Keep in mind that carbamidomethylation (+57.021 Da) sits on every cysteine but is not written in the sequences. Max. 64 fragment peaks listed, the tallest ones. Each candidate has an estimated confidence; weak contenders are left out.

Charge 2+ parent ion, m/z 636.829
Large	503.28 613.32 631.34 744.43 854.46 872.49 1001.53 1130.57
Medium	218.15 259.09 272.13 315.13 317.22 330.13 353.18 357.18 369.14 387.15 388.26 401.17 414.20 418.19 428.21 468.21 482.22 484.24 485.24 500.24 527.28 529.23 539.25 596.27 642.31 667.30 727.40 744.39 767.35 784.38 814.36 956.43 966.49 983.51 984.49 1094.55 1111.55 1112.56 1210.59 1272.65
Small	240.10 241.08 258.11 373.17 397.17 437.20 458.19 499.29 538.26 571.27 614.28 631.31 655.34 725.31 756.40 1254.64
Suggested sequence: AAEEQLQDAVAK (confident)
PTMs: none
Molecular formula: C53H89N15O21
Monoisotopic mass: 1271.6357 Da
Matched intensity: 71%
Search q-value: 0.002
Measured neutral mass: 1271.643 Da
Specificity: one end was not made by the enzyme
Residues whose order the peaks leave open: A11-K12
What each peak is: 744.43 is y7, 631.34 is y6, 872.49 is y8, 1001.53 is y9, 503.28 is y5, 1130.57 is y10, 388.26 is y4, 369.14 is int EEQ-H2O, 983.51 is y9-H2O, 401.17 is b4, 1112.56 is y10-H2O, 642.31 is b6, 272.13 is b3, 1272.65 is parent, 529.23 is b5, 428.21 is int LQDA, 387.15 is int EEQ, 315.13 is int QDA, 317.22 is y3, 259.09 is int EE, 485.24 is int QLQD, 414.20 is int QDAV, 357.18 is int LQD, 727.40 is y7-NH3, 500.24 is int EEQL, 218.15 is y2, 330.13 is int AEE, 956.43 is b9, 258.11 is int EQ, 241.08 is int EE-H2O, 373.17 is a4, 240.10 is int EQ-H2O, 458.19 is int AEEQ

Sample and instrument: The protein sample was treated with trypsin for digestion. Analysis was carried out on timsTOF Pro.